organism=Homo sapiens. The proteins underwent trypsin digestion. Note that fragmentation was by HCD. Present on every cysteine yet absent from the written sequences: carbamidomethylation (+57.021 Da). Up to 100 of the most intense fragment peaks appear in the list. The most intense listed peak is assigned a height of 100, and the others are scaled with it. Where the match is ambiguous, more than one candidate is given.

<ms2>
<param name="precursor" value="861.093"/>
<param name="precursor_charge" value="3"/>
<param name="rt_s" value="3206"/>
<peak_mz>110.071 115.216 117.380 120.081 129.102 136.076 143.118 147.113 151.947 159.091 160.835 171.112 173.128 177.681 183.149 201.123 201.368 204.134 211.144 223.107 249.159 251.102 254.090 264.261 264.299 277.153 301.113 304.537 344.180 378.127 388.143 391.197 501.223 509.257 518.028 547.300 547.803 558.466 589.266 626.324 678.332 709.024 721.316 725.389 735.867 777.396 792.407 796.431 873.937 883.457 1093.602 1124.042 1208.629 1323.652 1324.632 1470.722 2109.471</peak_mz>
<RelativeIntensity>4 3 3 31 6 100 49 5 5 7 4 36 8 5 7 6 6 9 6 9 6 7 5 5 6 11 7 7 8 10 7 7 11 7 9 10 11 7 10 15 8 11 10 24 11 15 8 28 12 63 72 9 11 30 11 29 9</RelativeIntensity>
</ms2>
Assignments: 136.076 is imm Y | 1093.602 is y11 | 883.457 is y9 | 143.118 is a2 | 171.112 is b2 | 120.081 is imm F | 1323.652 is y13 | 1470.722 is y14 | 796.431 is y8 | 725.389 is y7 | 626.324 is y6 | 873.937 is y16^2 | 547.803 is y11^2+i | 735.867 is y14^2 | 1208.629 is y12 | 277.153 is int(IY) | 721.316 is b7 | 589.266 is b6-NH3 | 547.300 is y11^2 | 378.127 is int(FDD) | 204.134 is y2 | 223.107 is int(YS-CO) | 1124.042 is y21^2 | 173.128 is int(LS-CO) | 792.407 is y15^2 | 301.113 is int(NAD) | 251.102 is int(YS) | 183.149 is int(PL-CO) | 201.123 is int(LS) | 211.144 is int(PL) | 129.102 is y1-H2O | 249.159 is int(IY-CO) | 147.113 is y1 | 110.071 is imm H
ID: AVYSNADIYLFDDPLSAVDAHVGK with an M+1 precursor
Assignment confidence: 0.90
Molecular formula: C117H174N28O38
Source protein: Multidrug resistance-associated protein 1 (ABCC1, P33527)
Order not shown by the fragments: A1-V2, S4-D7, P14-L15, D19-V22